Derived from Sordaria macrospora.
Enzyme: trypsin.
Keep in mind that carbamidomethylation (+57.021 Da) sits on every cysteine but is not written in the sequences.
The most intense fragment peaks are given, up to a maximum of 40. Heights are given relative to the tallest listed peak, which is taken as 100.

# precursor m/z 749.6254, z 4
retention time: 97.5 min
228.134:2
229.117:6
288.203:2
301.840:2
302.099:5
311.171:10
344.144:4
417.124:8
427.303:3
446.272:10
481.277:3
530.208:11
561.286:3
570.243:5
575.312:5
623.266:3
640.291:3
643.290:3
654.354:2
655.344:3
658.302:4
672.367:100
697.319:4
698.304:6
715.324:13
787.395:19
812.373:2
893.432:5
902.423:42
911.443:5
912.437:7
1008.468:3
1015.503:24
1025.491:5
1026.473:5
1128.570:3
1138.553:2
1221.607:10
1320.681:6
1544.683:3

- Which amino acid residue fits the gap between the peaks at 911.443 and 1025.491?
  The gap is 114.048, which matches asparagine (N), residue mass 114.043.

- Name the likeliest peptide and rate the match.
  QLEDTAGPVNITVIDADDLLDDPEGTLR
Confidence: near certain, 99%

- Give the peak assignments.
  672.37	y6
902.42	y8
1015.50	y9
787.40	y7
715.32	b7
311.17	int PVN
446.27	y4
1221.61	b12-H2O
417.12	int DADD
1320.68	b13-H2O
229.12	int ID
698.30	b7-NH3
570.24	b5-NH3
893.43	b9-H2O
302.10	int DAD
575.31	y5
911.44	b9
1025.49	b10
697.32	b7-H2O
658.30	b6
344.14	int DDL
655.34	y6-NH3
640.29	b6-H2O
1544.68	y14
1008.47	b10-NH3
1128.57	y10
654.35	y6-H2O
228.13	int NI
1138.55	b11
288.20	y2
812.37	b8

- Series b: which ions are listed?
  b6, b7, b8, b9, b10 and b11.

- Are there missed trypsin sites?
  No.